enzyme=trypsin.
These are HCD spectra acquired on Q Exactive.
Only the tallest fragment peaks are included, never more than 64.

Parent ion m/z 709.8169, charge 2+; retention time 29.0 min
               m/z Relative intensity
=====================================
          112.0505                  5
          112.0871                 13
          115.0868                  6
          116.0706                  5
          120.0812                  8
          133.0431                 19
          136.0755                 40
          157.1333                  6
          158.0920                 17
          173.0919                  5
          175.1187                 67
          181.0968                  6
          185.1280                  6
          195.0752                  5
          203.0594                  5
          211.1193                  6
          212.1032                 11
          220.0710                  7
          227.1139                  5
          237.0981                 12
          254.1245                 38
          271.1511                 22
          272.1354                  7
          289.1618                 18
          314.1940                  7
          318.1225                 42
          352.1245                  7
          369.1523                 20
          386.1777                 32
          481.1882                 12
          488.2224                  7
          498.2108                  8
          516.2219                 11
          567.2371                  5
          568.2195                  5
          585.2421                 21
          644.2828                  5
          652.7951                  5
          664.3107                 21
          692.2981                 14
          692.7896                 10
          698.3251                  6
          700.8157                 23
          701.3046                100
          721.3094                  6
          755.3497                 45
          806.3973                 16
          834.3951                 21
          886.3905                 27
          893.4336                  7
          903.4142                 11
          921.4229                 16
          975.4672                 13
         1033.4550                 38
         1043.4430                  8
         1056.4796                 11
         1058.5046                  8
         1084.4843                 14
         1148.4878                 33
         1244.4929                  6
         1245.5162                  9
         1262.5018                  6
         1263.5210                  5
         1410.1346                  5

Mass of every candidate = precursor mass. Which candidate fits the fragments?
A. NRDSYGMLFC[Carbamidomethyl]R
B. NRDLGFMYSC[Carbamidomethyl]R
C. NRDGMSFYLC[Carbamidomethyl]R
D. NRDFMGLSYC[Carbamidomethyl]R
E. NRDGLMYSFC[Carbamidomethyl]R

Result: D, NRDFMGLSYC[Carbamidomethyl]R. b and y ions matched: 7 for A, 9 for B, 7 for C, 15 for D and 7 for E.

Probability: 99%
Peak identities:
y1	175.1187
y3	498.2108
y4	585.2421
y5	698.3251
y6	755.3497
y7	886.3905
y8	1033.4550
y9	1148.4878
y10^2	652.7951
b2	271.1511
b3	386.1777
b6	721.3094
b7	834.3951
b8	921.4229
b9	1084.4843
y1-NH3	158.0920
y2-NH3	318.1225
y3-NH3	481.1882
y4-H2O	567.2371
y4-NH3	568.2195
y10-NH3^2	644.2828
b2-NH3	254.1245
b3-NH3	369.1523
b4-NH3	516.2219
b8-H2O	903.4142
a7	806.3973
a8	893.4336
precursor-H2O^2	700.8157
precursor-NH3^2	701.3046
internal RD	272.1354
imm(R-NH3)	112.0871
imm(F)	120.0812
imm(C(cam))	133.0431
imm(Y)	136.0755